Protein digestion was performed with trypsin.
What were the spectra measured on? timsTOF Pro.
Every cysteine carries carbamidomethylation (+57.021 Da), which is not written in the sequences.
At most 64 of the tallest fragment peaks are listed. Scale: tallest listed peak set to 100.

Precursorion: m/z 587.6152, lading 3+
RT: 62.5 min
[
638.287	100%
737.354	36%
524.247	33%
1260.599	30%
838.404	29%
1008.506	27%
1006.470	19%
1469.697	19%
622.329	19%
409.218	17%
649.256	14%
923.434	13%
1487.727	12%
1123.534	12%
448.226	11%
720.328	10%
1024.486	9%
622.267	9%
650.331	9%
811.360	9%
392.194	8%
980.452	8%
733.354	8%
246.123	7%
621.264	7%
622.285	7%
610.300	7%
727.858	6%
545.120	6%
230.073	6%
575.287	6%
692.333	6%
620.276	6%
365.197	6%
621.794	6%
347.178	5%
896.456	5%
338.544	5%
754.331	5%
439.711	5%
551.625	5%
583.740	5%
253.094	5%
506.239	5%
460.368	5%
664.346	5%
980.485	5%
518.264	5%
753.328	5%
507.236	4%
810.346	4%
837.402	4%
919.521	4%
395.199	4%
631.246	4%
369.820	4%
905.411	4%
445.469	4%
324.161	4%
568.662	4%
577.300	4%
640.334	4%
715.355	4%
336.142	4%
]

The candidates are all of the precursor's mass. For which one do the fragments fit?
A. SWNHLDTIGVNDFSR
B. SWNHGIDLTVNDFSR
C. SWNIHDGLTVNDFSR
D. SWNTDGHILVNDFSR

C: SWNIHDGLTVNDFSR.

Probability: 0.99
Peak assignments: {"a2": 246.123, "int. HD": 253.094, "y3-NH3": 392.194, "y3": 409.218, "y4-H2O": 506.239, "y4": 524.247, "b11-H2O++": 610.300, "y5-H2O": 620.276, "y5-NH3": 621.264, "y11-H2O++": 621.794, "y11-NH3++": 622.285, "y5": 638.287, "y6-NH3": 720.328, "y6": 737.354, "b6": 753.328, "b7": 810.346, "y14++": 837.402, "y7": 838.404, "b8": 923.434, "b9-H2O": 1006.470, "y9": 1008.506, "b9": 1024.486, "y11": 1260.599, "y13-H2O": 1469.697, "y13": 1487.727}